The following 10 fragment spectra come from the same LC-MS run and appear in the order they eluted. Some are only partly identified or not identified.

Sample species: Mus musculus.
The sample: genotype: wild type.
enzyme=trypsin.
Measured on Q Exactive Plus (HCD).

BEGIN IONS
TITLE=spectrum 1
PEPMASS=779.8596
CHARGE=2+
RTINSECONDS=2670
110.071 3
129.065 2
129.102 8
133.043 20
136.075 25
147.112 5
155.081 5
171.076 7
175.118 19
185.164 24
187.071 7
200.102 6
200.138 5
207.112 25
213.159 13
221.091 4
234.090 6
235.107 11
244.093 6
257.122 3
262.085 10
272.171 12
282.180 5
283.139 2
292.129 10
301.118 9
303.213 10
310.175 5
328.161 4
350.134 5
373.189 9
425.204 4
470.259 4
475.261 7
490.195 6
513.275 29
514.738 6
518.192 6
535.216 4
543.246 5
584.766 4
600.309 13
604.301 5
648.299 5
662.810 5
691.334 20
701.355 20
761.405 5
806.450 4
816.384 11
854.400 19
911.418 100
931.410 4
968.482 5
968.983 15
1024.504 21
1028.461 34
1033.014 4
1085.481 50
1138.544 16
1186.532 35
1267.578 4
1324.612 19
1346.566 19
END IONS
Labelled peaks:
  175.12 y1 +R
  475.26 y3 +K(+57.02)D
  604.30 y4 +E
  691.33 y5 +S
  854.40 y6 +Y
  911.42 y7 +G
  1024.50 y8 +I
  1138.54 y9 +N
  1267.58 y10 +E
  1324.61 y11 +G
  662.81 y11++
  235.11 b2 +AY
  292.13 b3 +G
  535.22 b5 +EN
  648.30 b6 +I
  518.19 b5-NH3
  207.11 a2
  187.07 GE internal
  221.09 YG internal
  244.09 EN internal
  350.13 YGE internal
  136.08 imm(Y)
Possible peptides: {"AYGENIGYSEK(+57.02)DR": 0.65, "AYGENIGYSEKD(+57.02)R": 0.10}

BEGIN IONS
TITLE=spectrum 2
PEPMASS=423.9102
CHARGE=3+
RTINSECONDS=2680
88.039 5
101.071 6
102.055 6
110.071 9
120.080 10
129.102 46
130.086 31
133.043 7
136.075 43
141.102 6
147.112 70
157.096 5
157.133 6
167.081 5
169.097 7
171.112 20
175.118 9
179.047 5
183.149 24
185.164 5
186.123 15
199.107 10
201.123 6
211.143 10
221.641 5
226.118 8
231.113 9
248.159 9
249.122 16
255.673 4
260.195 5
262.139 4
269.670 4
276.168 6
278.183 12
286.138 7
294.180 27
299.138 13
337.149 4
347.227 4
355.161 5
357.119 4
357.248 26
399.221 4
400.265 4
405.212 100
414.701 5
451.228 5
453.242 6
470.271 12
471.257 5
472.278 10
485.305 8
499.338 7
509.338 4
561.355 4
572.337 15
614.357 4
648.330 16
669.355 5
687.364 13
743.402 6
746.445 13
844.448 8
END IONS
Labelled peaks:
  147.11 y1 +K
  260.20 y2 +I
  357.25 y3 +P
  485.31 y5 +GA
  572.34 y6 +S
  687.36 y7 +D
  470.27 b4
  129.10 y1-H2O
  130.09 y1-NH3
  669.36 y7-H2O
  453.24 b4-NH3
  226.12 GAP internal
  88.04 imm(D)
  101.07 imm(Q)
Possible peptides: {"(+57.02)-GQKVLDSGAPIK": 0.65, "GQK(+57.02)VLDSGAPIK": 0.10}

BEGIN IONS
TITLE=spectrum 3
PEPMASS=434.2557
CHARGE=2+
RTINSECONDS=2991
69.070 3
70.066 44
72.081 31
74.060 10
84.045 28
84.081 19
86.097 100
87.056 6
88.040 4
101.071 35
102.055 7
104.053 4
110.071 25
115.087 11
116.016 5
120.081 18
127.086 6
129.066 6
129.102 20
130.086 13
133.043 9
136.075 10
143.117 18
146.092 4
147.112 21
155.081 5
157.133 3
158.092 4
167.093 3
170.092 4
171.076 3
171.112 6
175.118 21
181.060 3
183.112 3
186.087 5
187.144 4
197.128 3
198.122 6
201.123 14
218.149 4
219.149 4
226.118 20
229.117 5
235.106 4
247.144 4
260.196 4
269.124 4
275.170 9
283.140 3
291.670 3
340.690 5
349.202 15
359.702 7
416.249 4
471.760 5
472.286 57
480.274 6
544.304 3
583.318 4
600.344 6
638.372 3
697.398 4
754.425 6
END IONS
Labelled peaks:
  175.12 y1 +R
  472.29 y4 +PSL
  600.34 y5 +Q
  697.40 y6 +P
  349.20 y6++
  754.43 y7 +G
  171.11 b2 +LG
  158.09 y1-NH3
  583.32 y5-NH3
  291.67 y5-H2O++
  340.69 y6-NH3++
  143.12 a2
  283.14 GPQ internal
  70.07 imm(P)
  84.05 imm(Q-NH3)
  86.10 imm(L/I)
  101.07 imm(Q)
Possible peptides: {"LGPQPSLR": 0.99}

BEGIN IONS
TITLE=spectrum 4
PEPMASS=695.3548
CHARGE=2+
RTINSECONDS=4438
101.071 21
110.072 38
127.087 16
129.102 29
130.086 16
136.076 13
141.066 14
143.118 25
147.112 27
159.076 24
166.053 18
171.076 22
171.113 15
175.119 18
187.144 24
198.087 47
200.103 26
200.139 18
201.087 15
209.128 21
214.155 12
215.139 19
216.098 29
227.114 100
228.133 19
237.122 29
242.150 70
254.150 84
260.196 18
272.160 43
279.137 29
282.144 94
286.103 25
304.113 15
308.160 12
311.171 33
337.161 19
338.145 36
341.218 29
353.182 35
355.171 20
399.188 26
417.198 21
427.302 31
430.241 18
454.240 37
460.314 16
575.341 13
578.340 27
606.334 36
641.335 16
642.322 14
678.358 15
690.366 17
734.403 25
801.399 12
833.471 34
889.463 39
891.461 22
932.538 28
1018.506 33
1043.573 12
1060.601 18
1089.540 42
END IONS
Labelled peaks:
  175.12 y1 +R
  430.24 y4 +PAS
  641.34 y6 +PN
  215.14 b2 +TI
  187.14 a2
  136.08 imm(Y)
Possible peptides: {"TIEYLQ(+0.98)PNPASR": 0.15, "TIEYLQPN(+0.98)PASR": 0.10, "RASGEPSVESSRK": 0.10}

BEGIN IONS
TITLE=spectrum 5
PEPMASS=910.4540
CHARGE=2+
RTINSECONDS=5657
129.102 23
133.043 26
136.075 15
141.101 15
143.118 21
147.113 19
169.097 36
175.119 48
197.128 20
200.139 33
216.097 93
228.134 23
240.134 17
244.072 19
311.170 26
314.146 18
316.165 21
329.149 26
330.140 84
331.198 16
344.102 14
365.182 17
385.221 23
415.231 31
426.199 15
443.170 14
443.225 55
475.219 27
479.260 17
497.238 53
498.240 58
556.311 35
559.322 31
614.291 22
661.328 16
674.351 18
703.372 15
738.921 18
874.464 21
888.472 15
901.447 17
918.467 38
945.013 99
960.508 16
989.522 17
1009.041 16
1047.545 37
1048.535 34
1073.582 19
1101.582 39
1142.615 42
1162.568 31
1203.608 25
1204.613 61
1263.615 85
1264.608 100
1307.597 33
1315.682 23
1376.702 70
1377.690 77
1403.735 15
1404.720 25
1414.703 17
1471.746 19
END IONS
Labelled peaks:
  175.12 y1 +R
  559.32 y5
  674.35 y6 +N(+0.98)
  874.46 y8 +SL
  1048.54 y10 +SS
  1264.61 y12 +TD
  1377.69 y13 +I
  216.10 b2 +SQ
  330.14 b3 +N
  443.23 b4 +I
  556.31 b5 +I
  426.20 b4-NH3
  415.23 a4
  901.45 parent-H2O++
Possible peptides: {"SQNIITDSSSLN(+0.98)AEAIR": 0.40}

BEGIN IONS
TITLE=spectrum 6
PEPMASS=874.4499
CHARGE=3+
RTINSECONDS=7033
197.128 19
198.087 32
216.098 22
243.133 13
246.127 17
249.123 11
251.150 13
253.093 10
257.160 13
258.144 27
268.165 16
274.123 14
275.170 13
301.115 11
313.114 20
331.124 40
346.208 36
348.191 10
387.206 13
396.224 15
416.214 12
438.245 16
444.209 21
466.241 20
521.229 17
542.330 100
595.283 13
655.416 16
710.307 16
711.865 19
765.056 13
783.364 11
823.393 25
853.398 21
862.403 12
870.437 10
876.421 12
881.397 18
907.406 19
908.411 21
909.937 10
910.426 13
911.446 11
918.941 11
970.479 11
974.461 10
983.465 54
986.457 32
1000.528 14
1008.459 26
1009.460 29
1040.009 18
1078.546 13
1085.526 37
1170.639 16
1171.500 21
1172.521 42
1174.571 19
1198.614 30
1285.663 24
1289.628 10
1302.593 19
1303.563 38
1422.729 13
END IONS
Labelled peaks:
  275.17 y2 +QK
  346.21 y3 +A
  542.33 y5 +PV
  655.42 y6 +I
  1170.64 y11
  1285.66 y12 +D
  1422.73 y13 +H
  711.87 y13++
  216.10 b3 +GSA
  466.24 b5 +LH
  595.28 b6 +E
  710.31 b7 +D
  823.39 b8 +I
  986.46 b9 +Y
  1085.53 b10 +V
  1198.61 b11 +L
  783.36 b14++ +HDN(+0.98)
  862.40 b16++ +GT
  918.94 b17++ +L
  983.47 b18++ +E
  1040.01 b19++ +I
  257.16 y2-H2O
  258.14 y2-NH3
  198.09 b3-H2O
  853.40 b16-H2O++
  909.94 b17-H2O++
  910.43 b17-NH3++
  974.46 b18-H2O++
  438.25 a5
  197.13 PV internal
  243.13 LE internal
  251.15 LH internal
  253.09 HD internal
  268.17 PVA internal
  396.22 PVAQ internal
Possible peptides: {"GSALHEDIYVLHDN(+0.98)GTLEIPVAQK picked at isotope +1": 0.90}

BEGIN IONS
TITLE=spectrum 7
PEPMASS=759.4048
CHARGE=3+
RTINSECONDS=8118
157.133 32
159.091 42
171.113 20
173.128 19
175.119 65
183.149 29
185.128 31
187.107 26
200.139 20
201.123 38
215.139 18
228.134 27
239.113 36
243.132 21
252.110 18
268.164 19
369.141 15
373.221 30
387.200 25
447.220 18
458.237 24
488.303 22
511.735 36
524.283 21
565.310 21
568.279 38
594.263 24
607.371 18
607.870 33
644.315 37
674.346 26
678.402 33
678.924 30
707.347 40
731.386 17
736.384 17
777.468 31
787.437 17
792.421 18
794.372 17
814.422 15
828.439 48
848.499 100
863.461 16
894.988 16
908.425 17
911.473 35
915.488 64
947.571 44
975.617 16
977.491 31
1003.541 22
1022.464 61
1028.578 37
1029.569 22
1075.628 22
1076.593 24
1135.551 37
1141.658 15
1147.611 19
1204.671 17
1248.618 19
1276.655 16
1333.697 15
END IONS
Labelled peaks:
  447.22 y4
  674.35 y6 +NI
  787.44 y7 +I
  915.49 y9 +GA
  1028.58 y10 +I
  1141.66 y11 +L
  252.11 b2 +GH(+57.02)
  594.26 b5 +LDN
  707.35 b6 +I
  794.37 b7 +S
  908.43 b8 +N
  1022.46 b9 +N
  511.74 b9++
  1135.55 b10 +L
  568.28 b10++
  187.11 y2-NH3
  736.38 b14-H2O++
Possible peptides: {"GH(+57.02)LDNISNNLLIGAINIENGK": 0.50, "(+57.02)-GHLDNISNNLLIGAINIENGK": 0.20}

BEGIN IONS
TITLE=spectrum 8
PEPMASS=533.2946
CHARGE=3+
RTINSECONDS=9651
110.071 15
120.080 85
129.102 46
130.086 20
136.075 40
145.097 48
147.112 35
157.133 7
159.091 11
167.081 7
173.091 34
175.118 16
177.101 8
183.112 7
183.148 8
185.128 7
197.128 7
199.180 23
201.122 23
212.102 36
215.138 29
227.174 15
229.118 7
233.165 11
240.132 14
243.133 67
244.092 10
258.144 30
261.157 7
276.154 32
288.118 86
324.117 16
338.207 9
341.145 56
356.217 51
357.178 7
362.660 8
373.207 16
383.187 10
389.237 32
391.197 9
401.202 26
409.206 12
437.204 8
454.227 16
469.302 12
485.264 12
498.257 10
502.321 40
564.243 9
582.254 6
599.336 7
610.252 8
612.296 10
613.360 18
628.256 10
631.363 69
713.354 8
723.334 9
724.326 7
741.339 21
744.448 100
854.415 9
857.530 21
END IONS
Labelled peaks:
  147.11 y1 +K
  276.15 y2 +E
  389.24 y3 +L
  502.32 y4 +L
  631.36 y5 +E
  744.45 y6 +I
  857.53 y7 +L
  599.34 y10++ +PNE
  173.09 b2 +TA
  288.12 b3 +D
  401.20 b4 +L
  498.26 b5 +P
  612.30 b6 +N
  741.34 b7 +E
  854.42 b8 +L
  129.10 y1-H2O
  130.09 y1-NH3
  258.14 y2-H2O
  383.19 b4-H2O
  723.33 b7-H2O
  145.10 a2
  373.21 a4
  199.18 LI-CO internal
  201.12 DL-CO internal
  212.10 PN internal
  215.14 EL-CO internal
  227.17 LI internal
  229.12 DL internal
  243.13 EL internal
  244.09 NE internal
  338.21 ELI-H2O internal
  341.15 PNE internal
  356.22 ELI internal
  357.18 NEL internal
  454.23 LPNE internal
  469.30 LIEL internal
Possible peptides: {"TADLPNELIELLEK": 0.99}

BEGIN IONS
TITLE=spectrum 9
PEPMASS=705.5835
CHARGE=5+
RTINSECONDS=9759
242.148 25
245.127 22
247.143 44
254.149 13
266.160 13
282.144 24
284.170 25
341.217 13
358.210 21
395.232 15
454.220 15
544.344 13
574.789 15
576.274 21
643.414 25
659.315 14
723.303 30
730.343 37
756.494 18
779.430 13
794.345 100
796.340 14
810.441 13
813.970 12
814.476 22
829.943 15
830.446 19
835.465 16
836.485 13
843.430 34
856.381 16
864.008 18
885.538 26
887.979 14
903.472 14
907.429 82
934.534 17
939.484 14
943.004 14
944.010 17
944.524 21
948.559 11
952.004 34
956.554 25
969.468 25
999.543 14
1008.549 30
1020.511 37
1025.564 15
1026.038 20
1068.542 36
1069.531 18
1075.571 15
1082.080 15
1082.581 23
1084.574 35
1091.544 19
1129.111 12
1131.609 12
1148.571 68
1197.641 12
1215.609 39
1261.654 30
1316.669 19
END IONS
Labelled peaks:
  284.17 y2 +HK
  576.27 y4 +YE
  723.30 y5 +M(+15.99)
  794.35 y6 +A
  907.43 y7 +I
  454.22 y7++
  1020.51 y8 +L
  1091.54 y9 +A
  1148.57 y10 +G
  574.79 y10++
  1261.65 y11 +L
  247.14 b2 +VF
  1215.61 b11
  1131.61 b20++
  266.16 y2-H2O
  659.32 y5-CH4SO
  730.34 y6-CH4SO
  843.43 y7-CH4SO
  1084.57 y10-CH4SO
  944.01 b17-H2O++
  242.15 LGA internal
  358.21 PFI internal
Possible peptides: {"VFEGNRPTNSIVFTKLTPFILGALIAM(+15.99)YEHK picked at isotope +1": 0.90}

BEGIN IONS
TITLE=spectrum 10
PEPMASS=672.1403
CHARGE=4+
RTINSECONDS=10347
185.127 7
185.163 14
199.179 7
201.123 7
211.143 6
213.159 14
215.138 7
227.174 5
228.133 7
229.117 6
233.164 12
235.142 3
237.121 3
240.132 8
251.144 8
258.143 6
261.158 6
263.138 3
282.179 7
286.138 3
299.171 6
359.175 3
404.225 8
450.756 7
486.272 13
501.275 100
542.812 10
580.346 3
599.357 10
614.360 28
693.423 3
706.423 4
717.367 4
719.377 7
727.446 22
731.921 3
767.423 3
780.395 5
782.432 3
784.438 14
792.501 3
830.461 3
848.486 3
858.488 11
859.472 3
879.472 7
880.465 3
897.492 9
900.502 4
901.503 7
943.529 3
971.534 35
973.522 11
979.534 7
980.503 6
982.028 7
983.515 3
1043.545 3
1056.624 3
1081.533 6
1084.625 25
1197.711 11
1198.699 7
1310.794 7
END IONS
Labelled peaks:
  404.23 y4
  501.28 y5 +P
  251.14 y5++
  614.36 y6 +I
  727.45 y7 +L
  858.49 y8 +M
  185.13 b2 +LA
  900.50 b9
  450.76 b9++
  971.53 b10 +A
  486.27 b10++
  1084.63 b11 +I
  542.81 b11++
  1197.71 b12 +L
  599.36 b12++
  1310.79 b13 +L
  706.42 b14++ +T
  979.53 b19++
  299.17 y6-NH3++
  848.49 b17-NH3++
  1056.62 a11
  199.18 IL-CO internal
  211.14 IP internal
  215.14 LT internal
  227.17 IL internal
  228.13 LN internal
  359.18 LNM internal
  901.50 b9 isotope
Possible peptides: {"LAANRVFGAAILLTSTLNMLIPSAAR picked at isotope +1": 0.85, "LAANRVFGAAILLTSTLN(+0.98)MLIPSAAR": 0.05}